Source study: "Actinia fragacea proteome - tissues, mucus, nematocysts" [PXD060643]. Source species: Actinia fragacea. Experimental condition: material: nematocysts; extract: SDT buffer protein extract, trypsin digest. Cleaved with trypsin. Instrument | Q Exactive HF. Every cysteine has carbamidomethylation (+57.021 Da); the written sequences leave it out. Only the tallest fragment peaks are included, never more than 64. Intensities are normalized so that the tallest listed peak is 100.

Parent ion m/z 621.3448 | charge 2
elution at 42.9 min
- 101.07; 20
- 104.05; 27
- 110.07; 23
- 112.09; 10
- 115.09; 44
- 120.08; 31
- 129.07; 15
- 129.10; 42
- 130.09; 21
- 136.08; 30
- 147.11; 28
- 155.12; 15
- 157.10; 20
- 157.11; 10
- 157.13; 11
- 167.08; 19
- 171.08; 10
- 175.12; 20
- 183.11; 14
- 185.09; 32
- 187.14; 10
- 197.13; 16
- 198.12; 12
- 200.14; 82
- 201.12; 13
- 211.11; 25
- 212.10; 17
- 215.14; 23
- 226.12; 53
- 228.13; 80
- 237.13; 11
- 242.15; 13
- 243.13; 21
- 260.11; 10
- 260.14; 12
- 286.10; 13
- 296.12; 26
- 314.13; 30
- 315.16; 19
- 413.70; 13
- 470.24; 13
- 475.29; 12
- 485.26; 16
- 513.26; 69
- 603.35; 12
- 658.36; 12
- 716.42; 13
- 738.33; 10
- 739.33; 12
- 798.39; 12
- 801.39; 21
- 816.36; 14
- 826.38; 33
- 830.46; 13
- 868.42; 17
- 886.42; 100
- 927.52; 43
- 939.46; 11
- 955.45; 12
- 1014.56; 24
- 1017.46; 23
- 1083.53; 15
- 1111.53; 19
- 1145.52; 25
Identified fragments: [(147.11, "y1+ +K"), (475.29, "y4+ +NLT"), (603.35, "y5+ +Q"), (716.42, "y6+ +L"), (927.52, "y8+ +PN"), (1014.56, "y9+ +S"), (228.13, "b2+ +NL"), (315.16, "b3+ +S"), (129.10, "y1-H2O+"), (130.09, "y1-NH3+"), (211.11, "b2-NH3+"), (200.14, "a2+"), (470.24, "internal NLQN"), (101.07, "imm(Q)")]
Peptide call: NLSPNLQNLTK
Estimated confidence: 99%
Modifications: none | Theoretical neutral mass: 1240.6776 Da | Precursor mass error: -2.0 ppm | Share of listed intensity explained: 29% | Bonds covered: 6 of 10 | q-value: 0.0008 | Measured neutral mass: 1240.675 Da | Order not fixed by the main ion series: N1-L2, P4-N5, N8-T10